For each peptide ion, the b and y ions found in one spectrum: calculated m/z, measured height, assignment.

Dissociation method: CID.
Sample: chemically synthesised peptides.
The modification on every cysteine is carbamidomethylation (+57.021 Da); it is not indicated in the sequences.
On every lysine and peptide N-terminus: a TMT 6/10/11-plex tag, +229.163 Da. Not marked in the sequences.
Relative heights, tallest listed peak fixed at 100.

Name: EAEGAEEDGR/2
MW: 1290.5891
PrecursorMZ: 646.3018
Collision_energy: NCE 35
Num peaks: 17
232.140 48 y2
347.167 7 y3
359.213 8 b1
430.250 7 b2
476.210 11 y4
559.292 19 b3
605.253 3 y5
616.314 14 b4
676.290 1 y6
687.351 8 b5
733.311 17 y7
816.394 20 b6
862.354 4 y8
933.391 11 y9
945.436 14 b7
1060.463 100 b8
1117.485 6 b9

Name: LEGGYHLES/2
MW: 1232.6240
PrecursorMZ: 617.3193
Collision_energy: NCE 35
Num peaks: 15
243.121 3 y4++
343.254 2 b1
348.177 1 y3
443.735 53 b6++
472.297 4 b2
485.235 4 y4
500.277 24 b7++
529.318 2 b3
564.798 100 b8++
586.340 23 b4
749.403 26 b5
762.342 1 y7
886.462 11 b6
891.384 3 y8
999.546 1 b7

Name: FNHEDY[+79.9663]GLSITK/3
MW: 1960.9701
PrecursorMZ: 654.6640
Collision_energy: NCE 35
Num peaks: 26
314.674 1 b3++
376.276 27 y1
377.239 6 b1
379.195 3 b4++
436.709 8 b5++
477.323 75 y2
491.282 3 b2
558.223 21 b6++
586.734 75 b7++
590.407 29 y3
603.304 5 y8++
628.340 12 b3
643.276 56 b8++
677.440 100 y4
686.792 27 b9++
736.355 3 y10++
743.334 2 b10++
757.383 3 b4
790.524 4 y5
793.858 15 b11++
847.545 7 y6
872.410 2 b5
1090.575 1 y7
1172.461 2 b7
1205.602 1 y8
1285.545 1 b8

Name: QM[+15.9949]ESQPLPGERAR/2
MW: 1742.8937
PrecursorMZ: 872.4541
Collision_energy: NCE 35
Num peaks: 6
402.257 50 y3
634.307 100 b3
685.374 50 y6
785.398 50 b12++
849.397 50 b5
1110.601 100 y10

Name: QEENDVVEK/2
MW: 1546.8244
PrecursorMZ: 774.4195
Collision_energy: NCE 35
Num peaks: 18
358.229 12 b1
376.276 35 y1
487.271 18 b2
505.318 33 y2
531.287 4 y7++
595.809 5 y8++
604.387 25 y3
616.314 24 b3
703.455 75 y4
730.357 37 b4
818.482 11 y5
845.384 100 b5
932.525 18 y6
944.452 25 b6
1043.521 40 b7
1061.568 16 y7
1172.563 41 b8
1190.610 37 y8

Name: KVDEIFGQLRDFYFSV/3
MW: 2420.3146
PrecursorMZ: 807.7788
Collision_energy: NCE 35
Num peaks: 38
294.218 1 b1++
343.752 4 b2++
352.187 5 y3
401.265 71 b3++
465.787 37 b4++
467.227 1 y7++
522.329 19 b5++
587.428 42 b1
595.863 19 b6++
616.309 1 y10++
624.374 8 b7++
662.318 8 y5
686.497 7 b2
688.403 22 b8++
689.843 8 y11++
744.945 8 b9++
746.385 5 y12++
777.345 5 y6
801.523 4 b3
822.995 4 b10++
868.420 1 y14++
880.509 27 b11++
917.954 4 y15++
930.566 14 b4
933.446 5 y7
954.043 25 b12++
1035.575 100 b13++
1043.650 10 b5
1046.531 8 y8
1109.109 92 b14++
1152.625 12 b15++
1174.589 3 y9
1190.719 3 b6
1231.611 11 y10
1378.679 12 y11
1491.763 3 y12
1620.806 12 y13
1735.833 1 y14

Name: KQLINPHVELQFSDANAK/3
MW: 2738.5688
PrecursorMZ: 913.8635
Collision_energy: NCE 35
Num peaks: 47
358.247 3 b2++
376.276 15 y1
414.789 5 b3++
447.313 7 y2
471.331 6 b4++
528.352 39 b5++
555.293 2 y8++
561.356 11 y3
576.879 16 b6++
587.428 7 b1
632.393 43 y4
645.408 59 b7++
676.356 1 y10++
694.943 62 b8++
715.487 5 b2
725.891 2 y11++
747.420 21 y5
759.464 100 b9++
794.420 7 y12++
816.006 38 b10++
828.571 11 b3
834.452 52 y6
842.946 27 y13++
880.035 82 b11++
899.968 3 y14++
941.655 19 b4
953.569 30 b12++
956.510 3 y15++
981.520 51 y7
997.085 6 b13++
1013.052 1 y16++
1054.599 53 b14++
1055.698 63 b5
1077.081 2 y17++
1090.117 19 b15++
1109.579 22 y8
1147.139 17 b16++
1152.750 1 b6
1182.657 17 b17++
1222.663 21 y9
1289.809 4 b7
1351.706 26 y10
1388.878 2 b8
1450.774 11 y11
1517.920 1 b9
1587.833 1 y12
1684.886 2 y13

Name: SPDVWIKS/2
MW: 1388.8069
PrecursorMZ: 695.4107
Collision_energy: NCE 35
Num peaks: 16
317.202 38 b1
414.255 1 b2
431.273 2 y5++
463.308 30 y2
488.787 1 y6++
529.282 100 b3
537.313 8 y7++
576.392 18 y3
628.350 30 b4
642.889 73 b7++
762.471 32 y4
814.430 21 b5
861.540 93 y5
927.514 19 b6
976.567 5 y6
1073.619 77 y7

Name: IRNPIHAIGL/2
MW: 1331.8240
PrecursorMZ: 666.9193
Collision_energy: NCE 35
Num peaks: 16
343.254 2 b1
412.271 3 b5++
480.801 54 b6++
495.796 3 y9++
499.355 3 b2
510.303 6 y5
516.319 100 b7++
572.861 43 b8++
601.372 55 b9++
613.398 6 b3
623.388 4 y6
720.440 3 y7
823.535 14 b5
960.594 5 b6
990.584 3 y9
1031.631 3 b7

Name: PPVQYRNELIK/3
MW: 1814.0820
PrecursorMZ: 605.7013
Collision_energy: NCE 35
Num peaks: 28
188.642 3 y1++
327.223 1 b1
366.247 1 y4++
376.276 100 y1
424.276 2 b2
485.787 38 b6++
489.360 53 y2
501.319 8 y6++
523.344 23 b3
542.809 22 b7++
582.851 6 y7++
607.330 3 b8++
646.880 6 y8++
651.403 43 b4
663.872 21 b9++
696.414 5 y9++
720.414 32 b10++
731.486 17 y4
744.940 85 y10++
814.466 20 b5
845.529 31 y5
1001.630 1 y6
1164.694 1 y7
1213.653 1 b8
1292.752 1 y8
1326.737 1 b9
1439.821 2 b10
1488.874 2 y10

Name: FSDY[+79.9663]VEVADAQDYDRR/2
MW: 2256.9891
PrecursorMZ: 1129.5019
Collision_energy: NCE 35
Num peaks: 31
331.220 10 y2
377.239 3 b1
464.271 4 b2
579.298 55 b3
609.310 18 y4
669.308 1 y11++
724.337 3 y5
822.327 6 b4
840.357 2 y13++
852.396 3 y6
921.396 10 b5
923.433 72 y7
941.386 6 y15++
1038.460 10 y8
1042.446 9 b15++
1050.438 56 b6
1109.497 9 y9
1149.507 19 b7
1208.565 7 y10
1220.544 11 b8
1335.571 100 b9
1337.608 7 y11
1406.608 4 b10
1436.676 2 y12
1534.666 4 b11
1649.693 37 b12
1679.706 23 y13
1794.733 1 y14
1812.757 1 b13
1881.765 2 y15
1927.784 30 b14

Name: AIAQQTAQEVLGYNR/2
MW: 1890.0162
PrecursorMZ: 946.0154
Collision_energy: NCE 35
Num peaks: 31
301.207 40 b1
414.291 45 b2
452.225 7 y3
485.328 24 b3
489.754 7 y8++
509.247 40 y4
613.387 38 b4
622.331 48 y5
639.826 5 y11++
703.855 7 y12++
721.399 60 y6
739.373 2 y13++
741.446 45 b5
795.915 12 y14++
842.493 48 b6
850.442 31 y7
913.530 74 b7
978.500 29 y8
1041.589 31 b8
1049.537 31 y9
1150.585 64 y10
1170.632 60 b9
1269.700 60 b10
1278.644 43 y11
1382.784 45 b11
1406.702 40 y12
1439.806 10 b12
1477.739 100 y13
1590.823 38 y14
1602.869 7 b13
1716.912 14 b14